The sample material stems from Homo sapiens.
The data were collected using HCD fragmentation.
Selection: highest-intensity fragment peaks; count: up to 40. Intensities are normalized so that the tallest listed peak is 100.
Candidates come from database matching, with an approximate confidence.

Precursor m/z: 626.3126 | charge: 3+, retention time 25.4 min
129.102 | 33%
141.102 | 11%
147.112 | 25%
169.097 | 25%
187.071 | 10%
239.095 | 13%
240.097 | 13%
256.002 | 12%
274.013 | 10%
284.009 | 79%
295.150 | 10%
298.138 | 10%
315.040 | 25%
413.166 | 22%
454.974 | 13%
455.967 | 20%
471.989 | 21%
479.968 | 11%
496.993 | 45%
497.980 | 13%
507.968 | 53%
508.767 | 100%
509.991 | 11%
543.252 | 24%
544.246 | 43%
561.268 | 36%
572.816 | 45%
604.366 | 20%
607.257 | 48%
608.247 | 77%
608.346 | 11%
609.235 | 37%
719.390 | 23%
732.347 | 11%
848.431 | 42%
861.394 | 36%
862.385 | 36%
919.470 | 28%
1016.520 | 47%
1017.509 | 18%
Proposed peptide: KTSEQTGEPAEDTSGVIK (90%)
Theoretical neutral mass: 1875.9062 Da | Protein: tRNA-dihydrouridine(20) synthase [NAD(P)+]-like (DUS2, Q9NX74) | Neutral mass: 1875.916 Da
Explained peaks: 508.767 -> y_10 2+ | 1016.520 -> y_10 | 848.431 -> y_8 | 861.394 -> b_8 | 129.102 -> y_1-H2O | 919.470 -> y_9 | 147.112 -> y_1 | 719.390 -> y_7 | 413.166 -> int(PAED) | 604.366 -> y_6 | 732.347 -> b_7 | 298.138 -> int(EPA)